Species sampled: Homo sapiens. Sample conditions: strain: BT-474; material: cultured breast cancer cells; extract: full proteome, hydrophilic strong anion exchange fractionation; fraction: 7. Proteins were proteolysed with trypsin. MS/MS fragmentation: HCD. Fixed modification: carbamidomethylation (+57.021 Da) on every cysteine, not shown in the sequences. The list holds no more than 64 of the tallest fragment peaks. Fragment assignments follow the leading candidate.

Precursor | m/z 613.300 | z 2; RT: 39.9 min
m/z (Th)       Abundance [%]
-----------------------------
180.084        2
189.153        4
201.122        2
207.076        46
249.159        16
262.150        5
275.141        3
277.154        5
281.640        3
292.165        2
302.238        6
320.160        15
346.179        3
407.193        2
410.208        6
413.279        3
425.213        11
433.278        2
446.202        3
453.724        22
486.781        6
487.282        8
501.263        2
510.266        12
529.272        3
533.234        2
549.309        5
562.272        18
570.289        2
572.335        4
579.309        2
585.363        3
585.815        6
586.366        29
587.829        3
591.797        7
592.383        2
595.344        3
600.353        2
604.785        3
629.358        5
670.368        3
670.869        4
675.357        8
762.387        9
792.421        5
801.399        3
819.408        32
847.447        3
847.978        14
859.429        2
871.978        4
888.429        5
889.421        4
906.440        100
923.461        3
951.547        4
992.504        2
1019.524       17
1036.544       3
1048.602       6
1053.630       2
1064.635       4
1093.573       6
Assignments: {"y2 +SR": 262.150, "y3 +Y": 425.213, "y4 +H": 562.272, "y5 +I": 675.357, "y6 +S": 762.387, "y7 +G": 819.408, "y7++": 410.208, "y8 +S": 906.440, "y8++": 453.724, "y9 +I": 1019.524, "y9++": 510.266, "b1 +[Carbamyl]-Y": 207.076, "b2 +I": 320.160, "b3 +S": 407.193, "y8-H2O": 888.429, "y8-NH3": 889.421, "y9-H2O++": 501.263, "b4-H2O": 446.202, "b5-H2O": 533.234, "a2": 292.165, "p-NH3++": 604.785, "internal IS": 201.122}
Best match: [Carbamyl]-YISGSIHYSR
Probability: 0.99
Runners-up: none in contention
Modifications: carbamylation on the N-terminus | Backbone bonds with an ion: 8 of 9 | Species: Homo sapiens | Order not shown by the fragments: S9-R10